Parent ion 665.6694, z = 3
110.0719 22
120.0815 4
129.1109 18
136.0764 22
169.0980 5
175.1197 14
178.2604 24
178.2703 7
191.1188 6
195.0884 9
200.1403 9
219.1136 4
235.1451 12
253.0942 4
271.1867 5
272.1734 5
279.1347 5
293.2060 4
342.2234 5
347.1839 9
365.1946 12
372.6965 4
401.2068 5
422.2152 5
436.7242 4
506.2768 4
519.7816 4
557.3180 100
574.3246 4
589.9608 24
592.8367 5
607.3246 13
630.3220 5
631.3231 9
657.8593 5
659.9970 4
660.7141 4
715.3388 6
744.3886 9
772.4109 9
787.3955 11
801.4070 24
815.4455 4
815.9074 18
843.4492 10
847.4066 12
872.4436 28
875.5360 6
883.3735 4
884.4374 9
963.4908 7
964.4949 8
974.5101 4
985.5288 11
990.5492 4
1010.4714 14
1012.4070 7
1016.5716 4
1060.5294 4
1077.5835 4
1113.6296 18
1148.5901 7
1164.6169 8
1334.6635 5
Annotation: y1 (175.1197) | y4 (506.2768) | y5 (607.3246) | y6 (744.3886) | y6^2 (372.6965) | y7 (801.4070) | y7^2 (401.2068) | y8 (872.4436) | y8^2 (436.7242) | y9 (985.5288) | y10 (1148.5901) | y12 (1334.6635) | y15^2 (787.3955) | y16^2 (815.9074) | y17^2 (884.4374) | y17^3 (589.9608) | b3 (365.1946) | b4 (422.2152) | b9 (847.4066) | b10 (1010.4714) | y11-H2O^2 (630.3220) | b3-H2O (347.1839) | a2 (200.1403) | parent-NH3^3 (659.9970) | internal-PA (169.0980) | internal-HG (195.0884) | H immonium (110.0719) | Y immonium (136.0764)
Ranking:
  NLHGPAAGEYLAGHTSMIR	99%
Mods: none
Precursor mass error: +3.6 ppm
Neutral mass: 1993.986 Da

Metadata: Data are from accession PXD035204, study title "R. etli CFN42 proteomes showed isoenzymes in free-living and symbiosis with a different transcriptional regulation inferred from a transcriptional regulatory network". The sample material stems from Rhizobium etli CFN 42. Digestion enzyme: trypsin. The spectra come from LTQ, and fragmentation was by HCD.